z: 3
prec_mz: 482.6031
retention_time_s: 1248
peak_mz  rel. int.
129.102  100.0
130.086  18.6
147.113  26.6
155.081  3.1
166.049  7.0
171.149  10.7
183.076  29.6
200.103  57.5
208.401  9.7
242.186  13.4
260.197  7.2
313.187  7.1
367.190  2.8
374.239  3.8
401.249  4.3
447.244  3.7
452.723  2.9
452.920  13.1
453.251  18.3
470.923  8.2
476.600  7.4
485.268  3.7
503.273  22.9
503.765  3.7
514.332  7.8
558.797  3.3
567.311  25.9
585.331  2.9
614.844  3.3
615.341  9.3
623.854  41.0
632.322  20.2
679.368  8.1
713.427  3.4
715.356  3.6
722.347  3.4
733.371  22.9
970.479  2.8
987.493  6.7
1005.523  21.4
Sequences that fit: {"AQLKGSKTEENLK": "almost certain"}
PTMs: none; Molecular formula: C61H108N18O22; Mass error: -0.8 ppm; Share of listed intensity explained: 78%; Backbone bonds with an ion: 9 of 12; Residues whose order the peaks leave open: A1-Q2, G5-S6
Ions assigned:
  147.113 y1+
  260.197 y2+
  374.239 y3+
  632.322 y5+
  733.371 y6+
  367.190 y6++
  1005.523 y9+
  567.311 y10++
  623.854 y11++
  200.103 b2+
  313.187 b3+
  585.331 b6+
  713.427 b7+
  129.102 y1-H2O+
  130.086 y1-NH3+
  242.186 y2-H2O+
  485.268 y4-H2O+
  715.356 y6-H2O+
  558.797 y10-NH3++
  614.844 y11-H2O++
  615.341 y11-NH3++
  679.368 y12-NH3++
  183.076 b2-NH3+
  476.600 precursor-H2O+++
  401.249 internal-KGSK

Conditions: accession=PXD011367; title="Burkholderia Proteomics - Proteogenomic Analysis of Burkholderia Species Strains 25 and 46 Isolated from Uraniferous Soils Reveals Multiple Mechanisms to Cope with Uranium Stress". Sampled organism(s): Burkholderia sp. H5.7(2011). Cell pellets lysed in SDS buffer with freeze-thaw and bead beating; SDS-PAGE lanes cut into four sections, in-gel trypsin digestion; nanoLC C18 60 min gradient, Q Exactive HF data-dependent MS/MS; three technical replicates. Recorded for this sample: strain: SRS-46; genome: SAMN08567954; material: cells; treatment: untreated (no uranium); dose: 0 µM uranium; time: 1 day; medium: 4 M medium with 0.04% yeast extract. Proteolysis was carried out with trypsin.